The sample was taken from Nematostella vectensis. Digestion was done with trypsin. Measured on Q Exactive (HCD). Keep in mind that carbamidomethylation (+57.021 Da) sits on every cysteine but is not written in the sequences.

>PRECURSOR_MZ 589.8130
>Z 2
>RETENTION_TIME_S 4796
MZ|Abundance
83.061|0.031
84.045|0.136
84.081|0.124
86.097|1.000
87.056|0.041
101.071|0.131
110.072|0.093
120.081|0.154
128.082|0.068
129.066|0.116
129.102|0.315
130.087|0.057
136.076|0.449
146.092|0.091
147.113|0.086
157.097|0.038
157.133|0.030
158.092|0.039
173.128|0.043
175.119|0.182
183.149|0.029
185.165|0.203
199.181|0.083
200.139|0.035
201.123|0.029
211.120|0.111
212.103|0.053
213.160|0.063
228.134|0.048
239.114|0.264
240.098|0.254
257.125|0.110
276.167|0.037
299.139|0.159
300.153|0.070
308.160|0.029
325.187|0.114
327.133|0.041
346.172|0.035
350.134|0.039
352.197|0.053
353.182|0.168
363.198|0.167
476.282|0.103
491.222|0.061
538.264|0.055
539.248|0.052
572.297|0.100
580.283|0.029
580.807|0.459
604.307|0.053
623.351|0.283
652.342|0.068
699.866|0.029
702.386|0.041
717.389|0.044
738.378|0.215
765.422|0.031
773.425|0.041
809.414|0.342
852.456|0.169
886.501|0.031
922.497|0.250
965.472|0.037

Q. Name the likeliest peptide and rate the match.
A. {"QQIADFISTR": 0.99}

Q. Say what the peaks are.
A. y1 (175.119), y2 (276.167), y3 (363.198), y4 (476.282), y5 (623.351), y6 (738.378), y7 (809.414), y8 (922.497), b2 (257.125), y1-NH3 (158.092), y3-NH3 (346.172), b2-H2O (239.114), b2-NH3 (240.098), b3-H2O (352.197), b3-NH3 (353.182), b5-H2O (538.264), b5-NH3 (539.248), a1 (101.071), parent-H2O²⁺ (580.807), int(IS-CO) (173.128), int(IS) (201.123), int(IAD) (300.153), Imm-Q-NH3 (84.045), Imm-L/I (86.097), Imm-F (120.081)

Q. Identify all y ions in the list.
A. y1, y2, y3, y4, y5, y6, y7 and y8.

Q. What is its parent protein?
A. alanine transaminase (NEMVEDRAFT_v1g235651, A7SLG7), residues 128 to 137.